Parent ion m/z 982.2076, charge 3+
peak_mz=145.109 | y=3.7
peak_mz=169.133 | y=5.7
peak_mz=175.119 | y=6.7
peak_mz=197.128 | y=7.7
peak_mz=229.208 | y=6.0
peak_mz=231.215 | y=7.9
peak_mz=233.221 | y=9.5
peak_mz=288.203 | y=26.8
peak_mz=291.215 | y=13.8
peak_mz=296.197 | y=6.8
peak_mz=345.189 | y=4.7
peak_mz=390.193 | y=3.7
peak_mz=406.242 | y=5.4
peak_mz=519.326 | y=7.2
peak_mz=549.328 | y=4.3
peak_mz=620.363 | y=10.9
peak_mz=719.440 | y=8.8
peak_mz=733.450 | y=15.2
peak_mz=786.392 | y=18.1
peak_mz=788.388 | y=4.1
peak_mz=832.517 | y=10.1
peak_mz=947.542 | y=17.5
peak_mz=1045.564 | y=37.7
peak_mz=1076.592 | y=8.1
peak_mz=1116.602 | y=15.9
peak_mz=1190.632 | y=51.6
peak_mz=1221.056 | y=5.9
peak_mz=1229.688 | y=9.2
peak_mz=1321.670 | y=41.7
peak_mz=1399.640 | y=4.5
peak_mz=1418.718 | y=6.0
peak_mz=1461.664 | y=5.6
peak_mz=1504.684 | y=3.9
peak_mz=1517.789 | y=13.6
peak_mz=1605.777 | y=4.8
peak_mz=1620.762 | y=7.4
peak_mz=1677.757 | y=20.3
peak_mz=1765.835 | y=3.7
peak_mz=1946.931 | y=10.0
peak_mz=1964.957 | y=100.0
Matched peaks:
| m/z | ion |
|---|---|
| 145.109 | intact tag |
| 169.133 | internal PV-CO |
| 197.128 | internal PV |
| 291.215 | y1 |
| 296.197 | internal PVV |
| 406.242 | y2 |
| 519.326 | y3 |
| 549.328 | b4 |
| 620.363 | b5 |
| 719.440 | y5 |
| 733.450 | b6 |
| 832.517 | b7 |
| 947.542 | b8 |
| 1045.564 | y8 |
| 1076.592 | b9 |
| 1116.602 | y9 |
| 1190.632 | b10 |
| 1229.688 | y10 |
| 1321.670 | b11 |
| 1418.718 | b12 |
| 1517.789 | b13 |
Candidate sequences:
#1 (+144.10)-HGPLALVDENMPVVVIAPNDSLLDK(+144.10), 0.99
Modified residues: an iTRAQ 4-plex tag on the N-terminus and an iTRAQ 4-plex tag on K25
Formula: C126[13C]6H218N32[15N]2O39S
Calculated monoisotopic mass: 2943.5983 Da
Error: +0.9 ppm
Bond coverage: 17 of 24
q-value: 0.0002

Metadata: Sample species: Neisseria gonorrhoeae. The study compares the whole-cell proteomes of three extended-spectrum cephalosporin-resistant Neisseria gonorrhoeae clinical isolates with the susceptible reference strain ATCC 49226 to explore resistance mechanisms. All four strains were labelled with iTRAQ 4plex, mixed, and fractionated by high-pH reversed-phase chromatography before low-pH nano-LC-MS/MS. Sample conditions: material: cells; medium: GC agar; time: 20 h growth; extract: whole-cell lysate, tryptic peptides; itraq channels: reference strain ATCC 49226 (114) and three cephalosporin-resistant clinical isolates (115, 116, 117). Digestion enzyme: trypsin. The mass spectrometer was Q Exactive.